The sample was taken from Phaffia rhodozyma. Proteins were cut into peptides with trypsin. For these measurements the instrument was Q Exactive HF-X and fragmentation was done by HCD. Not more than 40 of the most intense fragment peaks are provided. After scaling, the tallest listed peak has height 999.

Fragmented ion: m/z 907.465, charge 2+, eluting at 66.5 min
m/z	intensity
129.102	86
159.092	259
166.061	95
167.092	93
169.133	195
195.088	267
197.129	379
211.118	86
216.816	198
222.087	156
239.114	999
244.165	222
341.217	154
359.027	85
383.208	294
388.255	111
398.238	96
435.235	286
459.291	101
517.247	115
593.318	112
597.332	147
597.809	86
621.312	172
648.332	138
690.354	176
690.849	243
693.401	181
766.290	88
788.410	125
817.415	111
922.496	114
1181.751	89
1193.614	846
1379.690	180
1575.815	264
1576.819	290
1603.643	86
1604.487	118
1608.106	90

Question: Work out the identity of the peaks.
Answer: [(129.102, "y1-H2O"), (159.092, "imm(W)"), (169.133, "internal-PV-CO"), (197.129, "internal-PV"), (211.118, "a2"), (239.114, "b2"), (244.165, "y2"), (341.217, "y3"), (383.208, "internal-PVW"), (398.238, "y4"), (435.235, "b4"), (593.318, "a5"), (597.332, "y6"), (621.312, "b5"), (690.354, "y13++"), (788.410, "y15++"), (922.496, "y9"), (1193.614, "y12"), (1379.690, "y13"), (1575.815, "y15"), (1576.819, "y15 iso1")]

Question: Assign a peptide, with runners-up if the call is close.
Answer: THPVWPSSPLDQAGPPK (0.99)